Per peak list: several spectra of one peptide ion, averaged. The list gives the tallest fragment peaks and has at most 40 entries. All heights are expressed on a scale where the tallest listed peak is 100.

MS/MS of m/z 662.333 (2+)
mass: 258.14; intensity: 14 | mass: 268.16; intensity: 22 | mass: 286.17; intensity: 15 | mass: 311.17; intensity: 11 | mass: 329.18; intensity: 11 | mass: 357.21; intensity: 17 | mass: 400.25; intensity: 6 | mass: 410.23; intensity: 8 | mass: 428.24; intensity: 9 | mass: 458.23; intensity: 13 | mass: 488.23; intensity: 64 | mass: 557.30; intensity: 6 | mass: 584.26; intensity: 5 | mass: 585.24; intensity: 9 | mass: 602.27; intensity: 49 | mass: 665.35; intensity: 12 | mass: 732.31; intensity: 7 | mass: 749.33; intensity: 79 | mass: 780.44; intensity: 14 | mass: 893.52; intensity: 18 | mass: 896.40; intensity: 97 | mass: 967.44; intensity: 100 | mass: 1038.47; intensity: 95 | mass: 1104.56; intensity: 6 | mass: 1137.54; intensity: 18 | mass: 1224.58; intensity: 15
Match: VSVAAFFNPDEK
Estimated probability: 0.99
PTMs: none
Formula: C61H90N14O19
Calculated mass: 1322.6507 Da
Explained intensity: 90%
Backbone bonds with an ion: 8 of 11
Stretches of unproven order: P9-K12
Fragment ions: 967.44 = y8, 896.40 = y7, 1038.47 = y9, 749.33 = y6, 488.23 = y4, 602.27 = y5, 268.16 = b3-H2O, 1137.54 = y10, 357.21 = b4, 286.17 = b3, 1224.58 = y11, 258.14 = y2-H2O, 329.18 = int(SVAA), 428.24 = b5, 585.24 = y5-NH3, 410.23 = b5-H2O, 732.31 = y6-NH3, 400.25 = a5, 557.30 = b6-H2O, 584.26 = y5-H2O

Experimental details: organism=Zea mays. Fragment ions were generated by CID.